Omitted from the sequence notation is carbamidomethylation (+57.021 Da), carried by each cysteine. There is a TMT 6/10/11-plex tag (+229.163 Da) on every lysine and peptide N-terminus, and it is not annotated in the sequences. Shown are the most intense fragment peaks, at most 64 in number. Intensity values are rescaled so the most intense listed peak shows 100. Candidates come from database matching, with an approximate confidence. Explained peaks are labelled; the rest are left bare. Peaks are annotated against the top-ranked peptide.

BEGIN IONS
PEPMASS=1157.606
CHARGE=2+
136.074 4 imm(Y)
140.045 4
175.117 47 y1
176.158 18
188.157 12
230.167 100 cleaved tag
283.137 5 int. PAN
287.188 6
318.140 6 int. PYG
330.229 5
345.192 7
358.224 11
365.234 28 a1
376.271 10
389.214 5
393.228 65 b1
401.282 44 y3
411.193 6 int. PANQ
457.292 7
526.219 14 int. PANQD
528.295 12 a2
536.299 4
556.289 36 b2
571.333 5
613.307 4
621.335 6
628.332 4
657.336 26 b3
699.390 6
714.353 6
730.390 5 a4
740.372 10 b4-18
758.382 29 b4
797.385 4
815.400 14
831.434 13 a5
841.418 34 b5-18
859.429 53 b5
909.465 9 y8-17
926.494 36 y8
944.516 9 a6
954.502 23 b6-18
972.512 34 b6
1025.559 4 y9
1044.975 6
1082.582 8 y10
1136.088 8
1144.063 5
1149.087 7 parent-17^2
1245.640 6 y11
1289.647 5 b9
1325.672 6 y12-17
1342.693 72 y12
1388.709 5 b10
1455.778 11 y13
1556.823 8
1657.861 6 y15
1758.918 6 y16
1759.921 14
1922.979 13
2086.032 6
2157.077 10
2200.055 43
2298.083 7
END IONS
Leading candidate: YYTTTLPYGVPANQDLLR
Estimated confidence: 99%
Next best: nothing close
Mods: only the fixed ones | Molecular formula: C104[13C]4H165N24[15N]O31 | Calculated monoisotopic mass: 2313.2208 Da | Matched intensity: 75% | Bond coverage: 12 of 17 | Source protein: EGF-like domain-containing protein (NEMVEDRAFT_v1g216821, A7SSL3) | Protein positions: 641-658 | Order taken from the database: P11-D15

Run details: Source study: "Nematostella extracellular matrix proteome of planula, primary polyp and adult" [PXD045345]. Sample: Nematostella vectensis. Sample details: material: decellularized mesoglea (extracellular matrix). Proteolysis: trypsin. Mass spectrometer: Q Exactive.